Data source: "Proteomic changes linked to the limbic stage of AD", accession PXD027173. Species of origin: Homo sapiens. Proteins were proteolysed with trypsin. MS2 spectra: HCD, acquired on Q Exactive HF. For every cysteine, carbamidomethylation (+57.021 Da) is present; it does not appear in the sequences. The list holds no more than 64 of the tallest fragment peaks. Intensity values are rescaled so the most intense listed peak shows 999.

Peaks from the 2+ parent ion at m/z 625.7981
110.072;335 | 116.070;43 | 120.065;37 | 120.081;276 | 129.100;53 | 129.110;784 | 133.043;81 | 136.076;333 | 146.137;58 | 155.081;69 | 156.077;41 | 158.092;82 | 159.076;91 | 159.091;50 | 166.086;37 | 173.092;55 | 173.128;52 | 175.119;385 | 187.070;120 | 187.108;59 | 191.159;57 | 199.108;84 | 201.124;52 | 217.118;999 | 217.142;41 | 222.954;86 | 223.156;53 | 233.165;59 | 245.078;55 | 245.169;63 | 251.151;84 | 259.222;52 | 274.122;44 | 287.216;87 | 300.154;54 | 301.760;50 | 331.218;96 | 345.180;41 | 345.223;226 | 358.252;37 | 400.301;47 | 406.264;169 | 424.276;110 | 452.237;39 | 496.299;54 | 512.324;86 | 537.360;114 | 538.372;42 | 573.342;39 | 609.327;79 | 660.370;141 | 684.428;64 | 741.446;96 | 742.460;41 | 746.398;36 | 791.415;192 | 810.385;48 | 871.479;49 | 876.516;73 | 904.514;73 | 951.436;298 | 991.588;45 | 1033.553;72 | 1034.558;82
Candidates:
#1 DAICMSLDGLR [high]
Formula: C50H87N15O18S2
Monoisotopic mass: 1249.5795 Da
Precursor error: +1.7 ppm
Matched intensity: 23%
Bonds covered: 7 of 10
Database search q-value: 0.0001
Species: Homo sapiens
Precursor neutral mass: 1249.582 Da
Order taken from the database: D1-A2, L7-D8, G9-L10
Explained peaks: 133.043 = imm. C(cam), 158.092 = y1-NH3, 159.076 = a2, 175.119 = y1, 187.070 = b2, 300.154 = b3, 345.223 = y3, 573.342 = y5, 660.370 = y6, 791.415 = y7, 951.436 = y8